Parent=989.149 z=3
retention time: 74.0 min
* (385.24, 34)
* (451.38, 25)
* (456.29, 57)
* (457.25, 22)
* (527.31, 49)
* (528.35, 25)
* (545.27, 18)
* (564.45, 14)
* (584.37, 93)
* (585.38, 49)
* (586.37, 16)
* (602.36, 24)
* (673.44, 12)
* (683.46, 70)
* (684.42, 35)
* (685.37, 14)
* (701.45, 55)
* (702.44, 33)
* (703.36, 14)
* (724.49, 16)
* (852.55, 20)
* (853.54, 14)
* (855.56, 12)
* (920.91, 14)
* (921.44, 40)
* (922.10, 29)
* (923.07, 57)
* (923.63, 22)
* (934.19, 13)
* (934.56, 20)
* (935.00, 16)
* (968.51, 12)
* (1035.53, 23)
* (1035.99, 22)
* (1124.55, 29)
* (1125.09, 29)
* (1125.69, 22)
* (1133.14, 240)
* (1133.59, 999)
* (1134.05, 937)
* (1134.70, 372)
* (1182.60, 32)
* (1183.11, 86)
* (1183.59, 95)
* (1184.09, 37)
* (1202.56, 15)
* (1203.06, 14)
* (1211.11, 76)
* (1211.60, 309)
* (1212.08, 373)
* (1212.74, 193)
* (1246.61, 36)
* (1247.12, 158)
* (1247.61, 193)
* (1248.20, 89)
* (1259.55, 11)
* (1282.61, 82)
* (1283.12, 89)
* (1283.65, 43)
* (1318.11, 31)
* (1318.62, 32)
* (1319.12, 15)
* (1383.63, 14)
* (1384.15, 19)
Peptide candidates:
1. SIMAAAGVPVVEGYHGEDQSDQC(+57.02)LK(+304.21) (highly likely)
Molecular formula: C120[13C]7H202N32[15N]2O43S2
Monoisotopic mass: 2964.4282 Da
Matched intensity: 6%
Cleavages seen: 3 of 24
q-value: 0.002
Species: Homo sapiens
Residues whose order the peaks leave open: S1-M3, A5-V8, P9-K25
Identified fragments:
- 1133.14: y(17)^2+
- 1282.61: y(21)^2+
- 1318.11: y(22)^2+

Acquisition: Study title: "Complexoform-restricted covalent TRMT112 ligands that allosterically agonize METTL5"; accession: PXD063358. This one is from Homo sapiens. Sample conditions: strain: Ramos; material: cells; extract: streptavidin enrichment of probe-labelled proteins (protein-directed ABPP); method: TMT multiplex, MS3, Orbitrap; multiplexed conditions: DMSO or competitors FWG-1A, FWG-1B, FWG-2A, FWG-2B (50 µM, 3 h) followed by alkyne probes FWG-3A, FWG-3B, FWG-4A, FWG-4B (10 µM, 1 h); fraction: 05. The peptides come from proteins digested with trypsin. Spectra were acquired by CID fragmentation. MS2 resolution: low (0.5 m/z tolerance).